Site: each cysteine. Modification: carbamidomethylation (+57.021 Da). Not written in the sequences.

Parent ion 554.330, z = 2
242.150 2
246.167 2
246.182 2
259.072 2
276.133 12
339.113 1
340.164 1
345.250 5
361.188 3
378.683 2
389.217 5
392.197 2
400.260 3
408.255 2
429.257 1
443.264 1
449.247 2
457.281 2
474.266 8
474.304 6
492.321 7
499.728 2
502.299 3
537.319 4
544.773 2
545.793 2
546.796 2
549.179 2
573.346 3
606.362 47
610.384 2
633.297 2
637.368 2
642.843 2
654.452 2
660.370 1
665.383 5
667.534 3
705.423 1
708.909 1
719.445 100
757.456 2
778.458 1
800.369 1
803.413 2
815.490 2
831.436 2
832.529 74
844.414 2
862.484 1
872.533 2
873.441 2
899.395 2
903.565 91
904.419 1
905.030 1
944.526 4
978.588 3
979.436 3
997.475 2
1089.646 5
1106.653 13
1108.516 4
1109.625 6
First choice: GFALLNFVVK
Assignment confidence: 0.99
Modifications: none; Formula: C55H86N12O12; Monoisotopic mass: 1106.6488 Da; Share of listed intensity explained: 74%; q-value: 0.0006; Protein: Procollagen-lysine,2-oxoglutarate 5-dioxygenase 2 (Plod2, Q9R0B9); Residues: 645-654; Protein's organism: Mus musculus; Neutral mass: 1106.645 Da; Residues the ladder does not order: G1-F2, V9-K10
Interpreted peaks:
242.150 2 unknown
246.167 2 unknown
246.182 2 y2
259.072 2 unknown
276.133 12 b3
339.113 1 unknown
340.164 1 unknown
345.250 5 y3
361.188 3 int NFV
378.683 2 unknown
389.217 5 b4
392.197 2 unknown
400.260 3 unknown
408.255 2 y7-NH3^2+
429.257 1 unknown
443.264 1 unknown
449.247 2 unknown
457.281 2 unknown
474.266 8 unknown
474.304 6 y4-H2O
492.321 7 y4
499.728 2 unknown
502.299 3 b5
537.319 4 unknown
544.773 2 unknown
545.793 2 unknown
546.796 2 unknown
549.179 2 unknown
573.346 3 unknown
606.362 47 y5
610.384 2 unknown
633.297 2 unknown
637.368 2 unknown
642.843 2 unknown
654.452 2 unknown
660.370 1 unknown
665.383 5 unknown
667.534 3 unknown
705.423 1 unknown
708.909 1 unknown
719.445 100 y6
757.456 2 unknown
778.458 1 unknown
800.369 1 unknown
803.413 2 unknown
815.490 2 unknown
831.436 2 unknown
832.529 74 y7
844.414 2 unknown
862.484 1 b8
872.533 2 unknown
873.441 2 unknown
899.395 2 unknown
903.565 91 y8
904.419 1 unknown
905.030 1 unknown
944.526 4 b9-NH3
978.588 3 unknown
979.436 3 unknown
997.475 2 unknown
1089.646 5 unknown
1106.653 13 unknown
1108.516 4 unknown
1109.625 6 unknown

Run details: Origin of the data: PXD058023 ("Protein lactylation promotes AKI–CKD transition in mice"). Sampled organism(s): Mus musculus. Kidney tissue ground in liquid nitrogen and lysed in 8 M urea with deacetylase inhibitors (NAM, TSA). Proteins reduced with DTT, alkylated with iodoacetamide and digested with trypsin. Lactyl-lysine peptides enriched, analysed by LC-MS/MS on a timsTOF Pro. Recorded for this sample: material: kidney. Protease used: trypsin. Data were collected on timsTOF Pro. Fragment peaks have been charge-reduced to 1+ wherever their charge could be determined.